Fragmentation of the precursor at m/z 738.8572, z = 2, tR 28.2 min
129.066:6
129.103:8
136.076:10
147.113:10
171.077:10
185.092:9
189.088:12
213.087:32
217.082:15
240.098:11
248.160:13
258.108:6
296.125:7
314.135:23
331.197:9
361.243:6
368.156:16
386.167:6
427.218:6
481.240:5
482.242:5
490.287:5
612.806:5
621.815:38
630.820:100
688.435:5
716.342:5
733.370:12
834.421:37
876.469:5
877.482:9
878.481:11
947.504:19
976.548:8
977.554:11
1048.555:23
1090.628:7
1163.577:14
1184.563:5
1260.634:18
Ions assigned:
mz,ion
147.11,y1 +K
248.16,y2 +T
361.24,y3 +I
490.29,y4 +E
733.37,y6 +NE
834.42,y7 +T
947.50,y8 +L
1048.56,y9 +T
1163.58,y10 +D
1260.63,y11 +P
630.82,y11^2
217.08,b2 +TD
314.14,b3 +P
129.10,y1-18
716.34,y6-17
621.82,y11-18^2
296.13,b3-18
189.09,a2
185.09,DP-28 internal
213.09,DP internal
427.22,PDTL internal
Peptide: TDPDTLTNEEITK
Probability correct: 0.99
Modifications: none
Elemental formula: C61H101N15O27
Monoisotopic mass: 1475.6991 Da
Share of listed intensity explained: 73%
Source protein: C-1-tetrahydrofolate synthase, cytoplasmic (PSYICH_LOCUS15104, A0A9P0GLG2)
Position in protein: 535-547
Species: Psylliodes chrysocephalus

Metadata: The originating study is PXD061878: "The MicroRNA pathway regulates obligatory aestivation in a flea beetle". Sample: Psylliodes chrysocephalus. The sample: material: whole body, adult females (pool of 4). Proteolysis: trypsin. For these measurements the instrument was Q Exactive and fragmentation was done by HCD.